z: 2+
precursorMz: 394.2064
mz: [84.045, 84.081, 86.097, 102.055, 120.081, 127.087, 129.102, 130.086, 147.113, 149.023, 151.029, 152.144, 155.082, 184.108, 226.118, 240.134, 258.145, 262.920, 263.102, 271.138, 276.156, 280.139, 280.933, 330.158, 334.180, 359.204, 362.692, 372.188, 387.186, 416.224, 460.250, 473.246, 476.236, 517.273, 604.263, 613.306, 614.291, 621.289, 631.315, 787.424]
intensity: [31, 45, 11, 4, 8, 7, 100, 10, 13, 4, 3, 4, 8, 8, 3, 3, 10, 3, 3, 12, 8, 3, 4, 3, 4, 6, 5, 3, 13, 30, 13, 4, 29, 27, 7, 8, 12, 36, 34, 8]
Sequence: [Carbamidomethyl]-VNTPSGR
ID confidence: 0.85
Mods: carbamidomethylation on the N-terminus
Chemical formula: C31H54N12O12
Monoisotopic mass: 786.3984 Da
Precursor error: -0.2 ppm
Explained intensity: 40%
Bonds covered: 3 of 6
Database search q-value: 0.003
Species: Flavobacterium johnsoniae
Fragment matches: {"y4+": 416.224, "y5+": 517.273, "y6+": 631.315, "b2+": 271.138, "b3+": 372.188, "y6-NH3+": 614.291, "a1+": 129.102}

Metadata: Organism: Flavobacterium johnsoniae. For digestion, trypsin was used. What were the spectra measured on? Q Exactive Plus. The peak lists were processed by MaxQuant, which moves fragments of known charge to their 1+ m/z.